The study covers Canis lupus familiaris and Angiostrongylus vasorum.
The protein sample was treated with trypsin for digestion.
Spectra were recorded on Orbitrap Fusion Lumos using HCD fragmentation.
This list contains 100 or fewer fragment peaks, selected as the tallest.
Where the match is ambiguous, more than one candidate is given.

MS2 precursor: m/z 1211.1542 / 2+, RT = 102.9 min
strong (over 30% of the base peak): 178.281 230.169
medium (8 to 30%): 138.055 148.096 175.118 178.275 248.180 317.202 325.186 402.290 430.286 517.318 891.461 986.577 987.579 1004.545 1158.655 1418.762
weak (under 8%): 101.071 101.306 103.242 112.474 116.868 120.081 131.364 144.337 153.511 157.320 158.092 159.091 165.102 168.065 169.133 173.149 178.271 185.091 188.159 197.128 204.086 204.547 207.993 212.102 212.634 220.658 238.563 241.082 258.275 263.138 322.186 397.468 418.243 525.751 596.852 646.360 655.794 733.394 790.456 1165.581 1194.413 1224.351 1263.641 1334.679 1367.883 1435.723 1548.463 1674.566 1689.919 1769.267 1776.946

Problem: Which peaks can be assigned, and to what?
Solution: y1+ (175.118), y2+ (322.186), y6+ (790.456), y8+ (986.577), y10+ (1158.655), b1+ (317.202), b2+ (430.286), b3+ (517.318), b4+ (646.360), b5+ (733.394), b7+ (891.461), b8+ (1004.545), b10+ (1263.641), b11+ (1334.679), b12+ (1435.723), y1-NH3+ (158.092), a2+ (402.290), internal PVQ (325.186), immonium Q (101.071), immonium F (120.081), tag ion (230.169), y8+ iso1 (987.579)

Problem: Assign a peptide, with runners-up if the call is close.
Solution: [+229.1629]-SLSESTGLC[+57.0215]VATPVQIQVFR
Conf.: confident, 99%

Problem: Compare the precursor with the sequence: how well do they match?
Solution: Calculated m/z 1211.1541 implies an error of +0.1 ppm.

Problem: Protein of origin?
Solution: C4a anaphylatoxin (LOC481722, A0A8P0PB17, Canis lupus), residues 966 to 985; it is shared, with other genes numbering 1.